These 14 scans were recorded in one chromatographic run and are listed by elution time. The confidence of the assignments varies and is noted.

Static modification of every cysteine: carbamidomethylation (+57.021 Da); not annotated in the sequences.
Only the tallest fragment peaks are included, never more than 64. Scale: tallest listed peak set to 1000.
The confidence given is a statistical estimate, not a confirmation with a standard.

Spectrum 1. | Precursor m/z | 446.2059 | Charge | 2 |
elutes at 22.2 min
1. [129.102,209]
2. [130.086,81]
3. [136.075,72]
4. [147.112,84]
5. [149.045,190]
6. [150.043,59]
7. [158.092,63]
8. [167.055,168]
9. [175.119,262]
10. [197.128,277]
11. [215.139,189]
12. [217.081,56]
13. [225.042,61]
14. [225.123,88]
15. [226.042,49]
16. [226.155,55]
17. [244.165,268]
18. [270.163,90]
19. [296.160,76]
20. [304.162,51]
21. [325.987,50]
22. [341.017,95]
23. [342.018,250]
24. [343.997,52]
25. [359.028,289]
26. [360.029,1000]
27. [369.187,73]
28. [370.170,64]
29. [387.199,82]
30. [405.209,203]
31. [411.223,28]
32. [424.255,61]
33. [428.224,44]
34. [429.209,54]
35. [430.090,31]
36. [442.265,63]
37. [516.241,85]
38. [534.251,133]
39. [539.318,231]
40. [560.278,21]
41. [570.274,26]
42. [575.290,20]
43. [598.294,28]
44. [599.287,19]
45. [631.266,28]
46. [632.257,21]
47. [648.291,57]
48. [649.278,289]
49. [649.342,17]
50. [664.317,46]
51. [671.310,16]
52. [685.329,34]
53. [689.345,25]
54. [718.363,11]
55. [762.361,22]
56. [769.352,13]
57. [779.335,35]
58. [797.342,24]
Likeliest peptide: ELDETER
ID confidence: firm
Alternative assignments: none
Formula: C35H58N10O17
Share of listed intensity explained: 25%
Matched peaks: 158.092 y1-NH3, 175.119 y1, 215.139 a2, 225.123 b2-H2O, 304.162 y2, 387.199 y3-H2O, 405.209 y3, 516.241 y4-H2O, 534.251 y4, 631.266 y5-H2O, 632.257 y5-NH3, 649.278 y5, 762.361 y6

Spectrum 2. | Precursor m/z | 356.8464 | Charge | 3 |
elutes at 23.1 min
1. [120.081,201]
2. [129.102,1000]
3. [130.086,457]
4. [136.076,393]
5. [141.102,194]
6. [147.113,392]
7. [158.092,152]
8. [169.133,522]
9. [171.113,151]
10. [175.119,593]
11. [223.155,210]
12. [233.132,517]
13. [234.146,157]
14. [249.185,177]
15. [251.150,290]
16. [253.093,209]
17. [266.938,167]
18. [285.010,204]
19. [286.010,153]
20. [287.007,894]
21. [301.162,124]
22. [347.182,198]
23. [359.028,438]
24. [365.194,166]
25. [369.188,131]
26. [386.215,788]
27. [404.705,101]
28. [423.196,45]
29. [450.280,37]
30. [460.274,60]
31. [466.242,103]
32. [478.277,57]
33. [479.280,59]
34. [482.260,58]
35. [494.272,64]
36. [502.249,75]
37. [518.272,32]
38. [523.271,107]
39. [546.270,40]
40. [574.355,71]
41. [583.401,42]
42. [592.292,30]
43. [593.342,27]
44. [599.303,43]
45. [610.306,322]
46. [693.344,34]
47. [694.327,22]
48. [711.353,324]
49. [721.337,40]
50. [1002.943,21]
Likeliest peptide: M(+15.99)LPTSHPNR
ID confidence: firm
Alternative assignments: none
Formula: C44H73N15O14S
Share of listed intensity explained: 30%
Matched peaks: 158.092 y1-NH3, 175.119 y1, 233.132 a2, 369.188 y3-NH3, 386.215 y3, 404.705 y7++, 423.196 PTSH internal, 482.260 b5-CH4SO, 523.271 y4, 592.292 y5-H2O, 610.306 y5, 693.344 y6-H2O, 694.327 y6-NH3, 711.353 y6

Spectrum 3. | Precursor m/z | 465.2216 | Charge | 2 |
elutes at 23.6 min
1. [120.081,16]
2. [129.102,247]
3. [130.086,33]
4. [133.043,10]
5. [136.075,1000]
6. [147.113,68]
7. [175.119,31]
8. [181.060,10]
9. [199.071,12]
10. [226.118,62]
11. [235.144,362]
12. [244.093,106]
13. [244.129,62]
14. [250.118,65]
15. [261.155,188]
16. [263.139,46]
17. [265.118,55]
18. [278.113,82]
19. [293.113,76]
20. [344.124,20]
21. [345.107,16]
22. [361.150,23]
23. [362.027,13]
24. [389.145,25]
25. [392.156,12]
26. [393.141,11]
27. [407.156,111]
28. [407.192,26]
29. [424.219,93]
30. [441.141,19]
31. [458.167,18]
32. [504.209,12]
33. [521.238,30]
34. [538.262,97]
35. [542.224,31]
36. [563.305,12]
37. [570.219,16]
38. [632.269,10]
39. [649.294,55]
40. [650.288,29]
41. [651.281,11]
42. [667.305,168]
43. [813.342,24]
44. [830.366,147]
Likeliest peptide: VYENYNK
ID confidence: firm
Alternative assignments: none
Formula: C42H60N10O14
Share of listed intensity explained: 90%
Matched peaks: 129.102 y1-H2O, 130.086 y1-NH3, 136.075 Y immonium, 147.113 y1, 235.144 a2, 244.093 EN internal, 244.129 y2-NH3, 250.118 NY-CO internal, 261.155 y2, 263.139 b2, 265.118 YE-CO internal, 278.113 NY internal, 293.113 YE internal, 389.145 YEN-H2O internal, 392.156 NYN internal, 407.156 YEN internal, 407.192 y3-NH3, 424.219 y3, 521.238 y4-NH3, 538.262 y4, 570.219 YENY internal, 649.294 y5-H2O, 651.281 b5-H2O, 667.305 y5, 813.342 y6-NH3, 830.366 y6

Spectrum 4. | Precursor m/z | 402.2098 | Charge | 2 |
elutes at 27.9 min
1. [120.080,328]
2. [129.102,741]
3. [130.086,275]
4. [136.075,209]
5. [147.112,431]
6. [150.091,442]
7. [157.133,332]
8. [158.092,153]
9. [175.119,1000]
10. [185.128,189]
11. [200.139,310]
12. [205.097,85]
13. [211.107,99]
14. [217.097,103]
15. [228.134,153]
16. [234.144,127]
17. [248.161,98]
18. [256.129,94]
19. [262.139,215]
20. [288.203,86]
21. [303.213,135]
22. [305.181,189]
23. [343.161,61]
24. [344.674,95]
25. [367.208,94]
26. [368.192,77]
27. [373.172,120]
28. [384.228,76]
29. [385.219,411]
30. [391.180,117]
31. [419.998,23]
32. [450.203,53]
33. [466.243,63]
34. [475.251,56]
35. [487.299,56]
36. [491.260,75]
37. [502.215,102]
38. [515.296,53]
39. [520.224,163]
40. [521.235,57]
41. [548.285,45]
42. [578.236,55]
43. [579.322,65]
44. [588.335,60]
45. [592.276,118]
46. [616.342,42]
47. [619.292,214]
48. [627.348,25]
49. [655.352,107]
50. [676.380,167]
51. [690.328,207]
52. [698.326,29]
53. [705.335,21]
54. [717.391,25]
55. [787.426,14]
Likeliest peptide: LAVEEDK
ID confidence: firm
Alternative assignments: none
Formula: C34H58N8O14
Share of listed intensity explained: 36%
Matched peaks: 129.102 y1-H2O, 130.086 y1-NH3, 147.112 y1, 157.133 a2, 185.128 b2, 262.139 y2, 373.172 y3-H2O, 391.180 y3, 502.215 y4-H2O, 520.224 y4, 619.292 y5, 690.328 y6

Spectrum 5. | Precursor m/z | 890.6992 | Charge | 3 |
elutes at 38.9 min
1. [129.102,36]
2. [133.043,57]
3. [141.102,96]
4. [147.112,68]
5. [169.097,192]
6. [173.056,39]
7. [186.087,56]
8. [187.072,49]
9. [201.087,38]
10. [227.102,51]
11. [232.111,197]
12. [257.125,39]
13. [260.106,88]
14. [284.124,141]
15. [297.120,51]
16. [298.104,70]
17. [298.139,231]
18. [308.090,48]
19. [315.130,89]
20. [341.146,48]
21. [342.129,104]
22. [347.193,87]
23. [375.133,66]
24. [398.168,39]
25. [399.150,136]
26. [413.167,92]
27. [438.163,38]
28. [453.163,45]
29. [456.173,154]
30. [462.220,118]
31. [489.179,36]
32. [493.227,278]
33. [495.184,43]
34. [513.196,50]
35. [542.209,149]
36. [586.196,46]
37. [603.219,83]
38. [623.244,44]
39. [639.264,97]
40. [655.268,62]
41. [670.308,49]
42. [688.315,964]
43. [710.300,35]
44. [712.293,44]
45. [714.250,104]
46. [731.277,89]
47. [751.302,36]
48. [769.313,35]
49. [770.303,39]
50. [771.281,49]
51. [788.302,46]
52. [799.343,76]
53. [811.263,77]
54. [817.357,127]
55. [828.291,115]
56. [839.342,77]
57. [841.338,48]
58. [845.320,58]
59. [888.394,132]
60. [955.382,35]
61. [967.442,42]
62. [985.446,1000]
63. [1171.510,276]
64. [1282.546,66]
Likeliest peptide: CVDNNQGGPGEDGAQGEPAEPEDAEK
ID confidence: firm
Alternative assignments: none
Formula: C105H160N32O48S
Share of listed intensity explained: 87%
Protein: Alpha-taxilin (TXLNA, P40222)
Matched peaks: 129.102 y1-H2O, 133.043 a1, 141.102 PA-CO internal, 147.112 y1, 169.097 PA internal, 173.056 DG internal, 186.087 QG internal, 187.072 GE internal, 201.087 AE internal, 227.102 EP internal, 232.111 a2, 257.125 GAQ internal, 260.106 b2, 284.124 PGE internal, 297.120 QGE-H2O internal, 298.139 EPA internal, 315.130 QGE internal, 341.146 GPGE internal, 342.129 PED internal, 347.193 y3, 375.133 b3, 399.150 PGED internal, 413.167 PEDA internal, 456.173 PGEDG internal, 462.220 y4, 489.179 b4, 493.227 y9++, 542.209 PEDAE internal, 586.196 b5-NH3, 603.219 b5, 639.264 PAEPED internal, 670.308 y6-H2O, 688.315 y6, 714.250 b6-NH3, 731.277 b6, 788.302 b7, 799.343 y7-H2O, 817.357 y7, 828.291 b8-NH3, 845.320 b8, 888.394 y8, 967.442 y9-H2O, 985.446 y9, 1171.510 y11, 1282.546 y12-NH3

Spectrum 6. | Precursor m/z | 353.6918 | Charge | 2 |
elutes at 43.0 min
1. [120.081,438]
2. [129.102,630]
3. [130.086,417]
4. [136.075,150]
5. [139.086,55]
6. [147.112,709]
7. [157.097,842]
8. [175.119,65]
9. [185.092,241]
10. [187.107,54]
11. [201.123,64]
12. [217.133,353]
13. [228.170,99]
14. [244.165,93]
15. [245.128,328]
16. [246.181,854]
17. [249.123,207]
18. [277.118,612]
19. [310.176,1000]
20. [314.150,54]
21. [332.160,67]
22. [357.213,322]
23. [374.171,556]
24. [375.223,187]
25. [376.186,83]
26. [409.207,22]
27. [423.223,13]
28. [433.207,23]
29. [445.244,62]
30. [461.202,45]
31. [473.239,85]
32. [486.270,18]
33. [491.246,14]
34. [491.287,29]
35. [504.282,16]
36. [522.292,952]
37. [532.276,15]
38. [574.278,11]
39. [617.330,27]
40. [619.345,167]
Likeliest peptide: SPFTVGV
ID confidence: firm
Alternative assignments: none
Formula: C33H51N7O10
Share of listed intensity explained: 34%
Matched peaks: 120.081 F immonium, 157.097 a2, 185.092 b2, 314.150 b3-H2O, 332.160 b3, 357.213 y4-H2O, 375.223 y4, 433.207 b4, 445.244 PFTV internal, 504.282 y5-H2O, 522.292 y5, 532.276 b5, 619.345 y6

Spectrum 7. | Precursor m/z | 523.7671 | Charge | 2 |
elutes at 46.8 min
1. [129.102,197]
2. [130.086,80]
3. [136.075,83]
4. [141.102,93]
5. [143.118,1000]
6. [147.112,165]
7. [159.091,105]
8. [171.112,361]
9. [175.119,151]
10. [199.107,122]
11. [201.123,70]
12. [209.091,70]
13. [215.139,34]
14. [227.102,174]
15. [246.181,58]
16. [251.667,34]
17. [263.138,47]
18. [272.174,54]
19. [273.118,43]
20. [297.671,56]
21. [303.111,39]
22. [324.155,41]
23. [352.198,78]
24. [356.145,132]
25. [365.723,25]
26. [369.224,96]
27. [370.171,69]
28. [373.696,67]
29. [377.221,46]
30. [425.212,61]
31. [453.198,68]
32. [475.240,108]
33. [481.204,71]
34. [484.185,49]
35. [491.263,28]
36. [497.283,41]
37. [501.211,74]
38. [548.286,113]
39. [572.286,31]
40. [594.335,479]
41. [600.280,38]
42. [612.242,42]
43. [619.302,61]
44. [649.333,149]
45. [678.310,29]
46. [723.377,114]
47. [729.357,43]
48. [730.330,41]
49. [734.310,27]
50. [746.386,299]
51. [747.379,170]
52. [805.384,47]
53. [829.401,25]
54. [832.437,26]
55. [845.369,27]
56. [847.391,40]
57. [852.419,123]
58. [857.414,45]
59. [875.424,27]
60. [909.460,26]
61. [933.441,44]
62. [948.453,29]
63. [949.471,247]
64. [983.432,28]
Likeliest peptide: PPEEPGAPPR
ID confidence: firm
Alternative assignments: none
Formula: C46H71N13O15
Share of listed intensity explained: 28%
Protein: Protein PRRC2A (PRRC2A, P48634)
Matched peaks: 175.119 y1, 272.174 y2, 297.671 y6++, 324.155 b3, 352.198 y3-NH3, 356.145 PEE internal, 369.224 y3, 453.198 b4, 475.240 y9++, 497.283 y5, 594.335 y6, 678.310 b7, 723.377 y7, 852.419 y8, 949.471 y9

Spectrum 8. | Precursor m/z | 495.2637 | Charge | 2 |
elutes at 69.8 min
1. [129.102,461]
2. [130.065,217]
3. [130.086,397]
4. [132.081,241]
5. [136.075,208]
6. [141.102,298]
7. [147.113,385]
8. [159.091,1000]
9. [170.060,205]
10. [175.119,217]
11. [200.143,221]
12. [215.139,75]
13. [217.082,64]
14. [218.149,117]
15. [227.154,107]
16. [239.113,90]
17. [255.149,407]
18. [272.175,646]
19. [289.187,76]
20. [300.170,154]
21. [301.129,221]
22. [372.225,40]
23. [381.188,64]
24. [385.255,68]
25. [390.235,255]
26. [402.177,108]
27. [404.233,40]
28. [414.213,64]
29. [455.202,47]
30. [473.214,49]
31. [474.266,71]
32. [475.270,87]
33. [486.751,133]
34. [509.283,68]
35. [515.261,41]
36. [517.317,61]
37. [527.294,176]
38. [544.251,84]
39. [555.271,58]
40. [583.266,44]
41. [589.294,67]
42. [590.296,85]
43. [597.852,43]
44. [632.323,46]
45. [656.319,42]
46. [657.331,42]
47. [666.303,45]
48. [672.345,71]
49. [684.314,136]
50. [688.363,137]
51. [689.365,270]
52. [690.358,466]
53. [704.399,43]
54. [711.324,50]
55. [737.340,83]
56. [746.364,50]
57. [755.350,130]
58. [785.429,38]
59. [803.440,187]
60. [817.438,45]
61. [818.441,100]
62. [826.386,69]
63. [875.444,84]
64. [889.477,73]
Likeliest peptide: WLYHTAAK
ID confidence: firm
Alternative assignments: none
Formula: C48H68N12O11
Share of listed intensity explained: 56%
Matched peaks: 129.102 y1-H2O, 130.086 y1-NH3, 136.075 Y immonium, 147.113 y1, 159.091 W immonium, 218.149 y2, 239.113 HT internal, 272.175 a2, 289.187 y3, 300.170 b2, 301.129 YH internal, 372.225 y4-H2O, 381.188 HTAA internal, 390.235 y4, 402.177 YHT internal, 414.213 LYH internal, 473.214 YHTA internal, 486.751 prec-NH3++, 509.283 y5-H2O, 515.261 LYHT internal, 527.294 y5, 672.345 y6-H2O, 690.358 y6, 785.429 y7-H2O, 803.440 y7

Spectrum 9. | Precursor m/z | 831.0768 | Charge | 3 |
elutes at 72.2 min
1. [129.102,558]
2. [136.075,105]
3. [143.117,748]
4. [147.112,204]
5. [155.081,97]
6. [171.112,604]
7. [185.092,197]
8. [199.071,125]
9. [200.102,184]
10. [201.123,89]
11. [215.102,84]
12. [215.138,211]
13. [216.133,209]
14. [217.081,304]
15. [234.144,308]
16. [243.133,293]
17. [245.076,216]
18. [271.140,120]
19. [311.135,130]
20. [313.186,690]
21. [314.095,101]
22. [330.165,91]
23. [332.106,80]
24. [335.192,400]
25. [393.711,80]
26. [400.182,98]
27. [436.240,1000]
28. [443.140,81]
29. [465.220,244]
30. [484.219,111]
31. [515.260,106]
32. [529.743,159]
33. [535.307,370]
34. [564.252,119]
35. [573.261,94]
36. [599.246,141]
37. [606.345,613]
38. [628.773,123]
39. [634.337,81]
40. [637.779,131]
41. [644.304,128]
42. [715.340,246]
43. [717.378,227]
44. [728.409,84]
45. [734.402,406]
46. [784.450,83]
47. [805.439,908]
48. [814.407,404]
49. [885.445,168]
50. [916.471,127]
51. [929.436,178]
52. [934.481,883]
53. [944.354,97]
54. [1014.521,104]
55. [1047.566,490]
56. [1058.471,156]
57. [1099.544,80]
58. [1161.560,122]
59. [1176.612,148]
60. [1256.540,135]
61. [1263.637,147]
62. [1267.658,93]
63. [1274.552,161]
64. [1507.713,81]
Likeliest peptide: VAPSKW(+15.99)EAVDESELEAQAVTTSK
ID confidence: fair
Alternative assignments: none
Matched peaks: 129.102 y1-H2O, 143.117 a2, 147.112 y1, 171.112 b2, 185.092 PS internal, 199.071 ES-H2O internal, 200.102 AQ internal, 201.123 VT internal, 215.102 VD internal, 215.138 EL-CO internal, 216.133 y2-H2O, 217.081 ES internal, 234.144 y2, 243.133 EL internal, 245.076 DE internal, 271.140 AQA internal, 313.186 PSK internal, 314.095 DES-H2O internal, 330.165 SEL internal, 332.106 DES internal, 335.192 y3, 400.182 EAQA internal, 436.240 y4, 515.260 PSKW(+15.99) internal, 535.307 y5, 606.345 y6, 644.304 PSKW(+15.99)E internal, 715.340 PSKW(+15.99)EA internal, 717.378 y7-NH3, 734.402 y7, 805.439 y8, 814.407 b7, 885.445 b8, 916.471 y9-H2O, 934.481 y9, 1047.566 y10, 1099.544 b10, 1176.612 y11, 1263.637 y12, 1507.713 y14

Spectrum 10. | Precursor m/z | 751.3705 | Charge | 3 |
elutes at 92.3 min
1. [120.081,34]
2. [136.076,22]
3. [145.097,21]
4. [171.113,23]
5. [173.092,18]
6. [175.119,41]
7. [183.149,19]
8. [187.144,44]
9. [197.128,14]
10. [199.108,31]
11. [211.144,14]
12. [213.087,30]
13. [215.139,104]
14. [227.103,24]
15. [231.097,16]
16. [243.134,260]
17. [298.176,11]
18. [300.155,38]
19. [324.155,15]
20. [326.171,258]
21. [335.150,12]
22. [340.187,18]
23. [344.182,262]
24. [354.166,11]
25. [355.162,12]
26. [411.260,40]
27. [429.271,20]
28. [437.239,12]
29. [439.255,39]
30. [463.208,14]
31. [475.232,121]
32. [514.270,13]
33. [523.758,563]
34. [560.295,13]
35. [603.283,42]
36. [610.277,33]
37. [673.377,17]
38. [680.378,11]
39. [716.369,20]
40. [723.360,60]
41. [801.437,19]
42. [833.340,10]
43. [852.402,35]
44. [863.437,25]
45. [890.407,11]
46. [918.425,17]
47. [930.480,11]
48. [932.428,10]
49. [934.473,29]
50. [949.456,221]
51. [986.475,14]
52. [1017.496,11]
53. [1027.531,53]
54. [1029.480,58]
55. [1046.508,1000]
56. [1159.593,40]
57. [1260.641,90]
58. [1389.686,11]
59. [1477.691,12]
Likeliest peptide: ATPTPGHIMSMTPEQLQAWR
ID confidence: good
Alternative assignments: none
Formula: C98H154N28O29S2
Share of listed intensity explained: 5%
Matched peaks: 145.097 a2, 173.092 b2, 175.119 y1, 514.270 y8++, 560.295 y4, 673.377 y5, 801.437 y6, 930.480 y7, 1027.531 y8, 1477.691 y12

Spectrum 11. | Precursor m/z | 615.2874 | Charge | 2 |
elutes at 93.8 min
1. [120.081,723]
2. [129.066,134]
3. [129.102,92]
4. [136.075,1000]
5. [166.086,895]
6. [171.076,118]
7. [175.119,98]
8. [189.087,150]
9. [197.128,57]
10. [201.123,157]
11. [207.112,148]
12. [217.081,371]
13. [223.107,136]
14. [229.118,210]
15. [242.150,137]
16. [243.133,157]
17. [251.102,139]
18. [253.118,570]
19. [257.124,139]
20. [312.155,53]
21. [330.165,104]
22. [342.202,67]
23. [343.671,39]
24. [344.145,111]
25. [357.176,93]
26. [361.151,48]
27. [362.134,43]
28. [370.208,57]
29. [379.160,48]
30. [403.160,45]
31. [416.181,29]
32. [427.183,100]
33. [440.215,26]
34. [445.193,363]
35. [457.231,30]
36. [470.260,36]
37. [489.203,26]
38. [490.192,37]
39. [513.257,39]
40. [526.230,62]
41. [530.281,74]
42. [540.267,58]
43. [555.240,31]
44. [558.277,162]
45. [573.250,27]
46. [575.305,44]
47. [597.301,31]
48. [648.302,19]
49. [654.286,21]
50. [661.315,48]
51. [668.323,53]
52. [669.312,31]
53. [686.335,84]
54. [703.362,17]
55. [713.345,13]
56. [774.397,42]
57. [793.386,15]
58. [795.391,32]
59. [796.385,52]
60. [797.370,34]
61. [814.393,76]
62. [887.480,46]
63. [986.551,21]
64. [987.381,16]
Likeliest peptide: TDLDLQQYSF
ID confidence: firm
Alternative assignments: none
Formula: C55H80N12O20
Share of listed intensity explained: 82%
Matched peaks: 120.081 F immonium, 136.075 Y immonium, 166.086 y1, 189.087 a2, 201.123 DL-CO internal, 217.081 b2, 223.107 YS-CO internal, 229.118 DL internal, 242.150 LQ internal, 251.102 YS internal, 253.118 y2, 257.124 QQ internal, 312.155 b3-H2O, 330.165 b3, 342.202 LDL internal, 344.145 DLD internal, 357.176 DLQ internal, 361.151 QYS-H2O internal, 370.208 LQQ internal, 379.160 QYS internal, 416.181 y3, 427.183 b4-H2O, 445.193 b4, 457.231 DLDL internal, 470.260 LDLQ internal, 526.230 y4-H2O, 530.281 a5, 540.267 b5-H2O, 558.277 b5, 654.286 y5-H2O, 668.323 b6-H2O, 669.312 b6-NH3, 686.335 b6, 796.385 b7-H2O, 797.370 b7-NH3, 814.393 b7

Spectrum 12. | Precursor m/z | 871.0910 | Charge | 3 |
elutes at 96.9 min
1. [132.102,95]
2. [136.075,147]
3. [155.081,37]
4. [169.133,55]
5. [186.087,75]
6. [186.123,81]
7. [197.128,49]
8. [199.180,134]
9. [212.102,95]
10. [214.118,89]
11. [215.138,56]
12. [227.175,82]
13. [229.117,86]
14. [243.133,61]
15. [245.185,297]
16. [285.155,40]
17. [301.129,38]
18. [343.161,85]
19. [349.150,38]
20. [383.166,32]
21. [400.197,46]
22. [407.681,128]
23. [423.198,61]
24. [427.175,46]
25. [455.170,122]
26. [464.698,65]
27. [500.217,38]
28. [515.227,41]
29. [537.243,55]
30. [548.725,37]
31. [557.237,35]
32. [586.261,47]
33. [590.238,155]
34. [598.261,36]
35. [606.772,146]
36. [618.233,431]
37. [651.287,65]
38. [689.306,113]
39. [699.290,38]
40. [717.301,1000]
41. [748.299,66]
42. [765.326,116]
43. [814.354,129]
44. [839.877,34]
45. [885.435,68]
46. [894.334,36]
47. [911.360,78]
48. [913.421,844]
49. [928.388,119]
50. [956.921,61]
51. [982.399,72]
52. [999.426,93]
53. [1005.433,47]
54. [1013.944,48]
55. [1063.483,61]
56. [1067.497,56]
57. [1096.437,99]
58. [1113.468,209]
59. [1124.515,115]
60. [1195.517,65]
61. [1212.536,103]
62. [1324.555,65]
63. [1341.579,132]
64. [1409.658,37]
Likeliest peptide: MADHYVPVPGGPNNNNYANVELIL
ID confidence: good
Alternative assignments: none
Formula: C116H175N31O36S
Share of listed intensity explained: 69%
Matched peaks: 132.102 y1, 136.075 Y immonium, 155.081 PG internal, 169.133 VP-CO internal, 186.087 AN internal, 186.123 NV-CO internal, 197.128 VP internal, 212.102 PN internal, 214.118 NV internal, 215.138 EL-CO internal, 227.175 y2-H2O, 229.117 VE internal, 243.133 EL internal, 245.185 y2, 285.155 ANV internal, 301.129 HY internal, 343.161 NVE internal, 349.150 NYA internal, 383.166 GPNN internal, 400.197 HYV internal, 407.681 b7++, 423.198 PGGPN internal, 427.175 a4, 455.170 b4, 515.227 DHYV internal, 537.243 PGGPNN internal, 590.238 a5, 618.233 b5, 689.306 a6, 699.290 b6-H2O, 717.301 b6, 814.354 b7, 913.421 b8, 1067.497 b10, 1124.515 b11

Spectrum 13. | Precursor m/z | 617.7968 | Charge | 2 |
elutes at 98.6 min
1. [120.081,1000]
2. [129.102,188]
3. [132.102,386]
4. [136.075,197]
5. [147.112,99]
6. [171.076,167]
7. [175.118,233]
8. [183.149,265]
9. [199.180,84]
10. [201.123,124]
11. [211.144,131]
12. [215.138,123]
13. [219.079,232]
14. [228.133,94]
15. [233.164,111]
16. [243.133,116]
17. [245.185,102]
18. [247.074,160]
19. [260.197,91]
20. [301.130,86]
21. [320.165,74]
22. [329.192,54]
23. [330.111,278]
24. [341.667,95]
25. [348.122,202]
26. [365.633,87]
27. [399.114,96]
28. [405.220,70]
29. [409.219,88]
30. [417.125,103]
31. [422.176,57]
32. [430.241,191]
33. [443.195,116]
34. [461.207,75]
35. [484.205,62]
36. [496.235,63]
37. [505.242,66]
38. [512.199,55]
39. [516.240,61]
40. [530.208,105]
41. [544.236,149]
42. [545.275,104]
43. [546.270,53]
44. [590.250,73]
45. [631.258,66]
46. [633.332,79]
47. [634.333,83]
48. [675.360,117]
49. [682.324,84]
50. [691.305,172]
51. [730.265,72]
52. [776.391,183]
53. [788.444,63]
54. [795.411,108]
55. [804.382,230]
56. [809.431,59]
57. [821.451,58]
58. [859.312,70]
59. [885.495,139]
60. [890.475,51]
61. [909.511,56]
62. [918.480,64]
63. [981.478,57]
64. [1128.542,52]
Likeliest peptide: DMTLEGDDLIL
ID confidence: firm
Alternative assignments: none
Formula: C52H87N11O21S
Share of listed intensity explained: 22%
Matched peaks: 132.102 y1, 219.079 a2, 245.185 y2, 247.074 b2, 330.111 b3-H2O, 348.122 b3, 417.125 EGDD internal, 443.195 b4-H2O, 461.207 b4, 590.250 b5, 859.312 b8-H2O

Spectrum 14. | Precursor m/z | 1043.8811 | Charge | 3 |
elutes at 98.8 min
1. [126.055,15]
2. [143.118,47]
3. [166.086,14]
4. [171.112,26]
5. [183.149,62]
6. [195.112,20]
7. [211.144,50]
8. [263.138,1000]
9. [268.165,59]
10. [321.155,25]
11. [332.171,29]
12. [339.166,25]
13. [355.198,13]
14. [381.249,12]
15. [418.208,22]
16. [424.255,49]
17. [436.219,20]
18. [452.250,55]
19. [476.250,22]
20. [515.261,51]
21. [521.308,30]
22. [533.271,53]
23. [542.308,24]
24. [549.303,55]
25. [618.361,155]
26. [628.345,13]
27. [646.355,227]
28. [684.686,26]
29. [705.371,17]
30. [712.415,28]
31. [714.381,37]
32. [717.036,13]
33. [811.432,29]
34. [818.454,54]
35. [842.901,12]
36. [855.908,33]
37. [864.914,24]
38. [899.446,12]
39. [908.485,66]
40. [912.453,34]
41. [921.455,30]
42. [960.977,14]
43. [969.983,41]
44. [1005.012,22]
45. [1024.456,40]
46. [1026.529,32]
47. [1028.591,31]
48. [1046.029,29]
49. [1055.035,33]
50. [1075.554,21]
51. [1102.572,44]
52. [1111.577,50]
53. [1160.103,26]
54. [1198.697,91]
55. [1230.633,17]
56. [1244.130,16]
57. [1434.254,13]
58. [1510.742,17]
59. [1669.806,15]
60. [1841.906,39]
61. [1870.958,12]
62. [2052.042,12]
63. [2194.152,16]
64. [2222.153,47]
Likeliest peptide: AVPIPPHPIYIPPSMMEHTLPPPPSGLPF
ID confidence: good
Alternative assignments: none
Formula: C150H225N33O36S2
Share of listed intensity explained: 65%
Matched peaks: 143.118 a2, 166.086 y1, 171.112 b2, 183.149 PI-CO internal, 195.112 PP internal, 211.144 PI internal, 263.138 y2, 268.165 b3, 332.171 PPH internal, 339.166 PPSG internal, 355.198 PSGL internal, 381.249 b4, 436.219 PPPSG internal, 452.250 PPSGL internal, 476.250 PPPPS internal, 533.271 PPPPSG internal, 542.308 PIPPH internal, 549.303 PPPSGL internal, 705.371 PPHPIY internal, 712.415 b7, 714.381 y7, 811.432 y8, 908.485 y9, 1046.029 b19-H2O++, 1055.035 b19++, 1102.572 b20-H2O++, 1111.577 b20++, 1160.103 b21++, 1198.697 b11, 1434.254 b27++, 1870.958 b17, 2194.152 a20, 2222.153 b20

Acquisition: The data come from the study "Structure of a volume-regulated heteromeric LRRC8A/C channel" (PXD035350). Species in the dataset: Homo sapiens and Mus musculus. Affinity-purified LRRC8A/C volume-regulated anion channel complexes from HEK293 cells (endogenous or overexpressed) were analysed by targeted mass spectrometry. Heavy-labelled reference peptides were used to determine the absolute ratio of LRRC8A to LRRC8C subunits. Peptides were produced with trypsin as the protease. MS used: Orbitrap Exploris 480.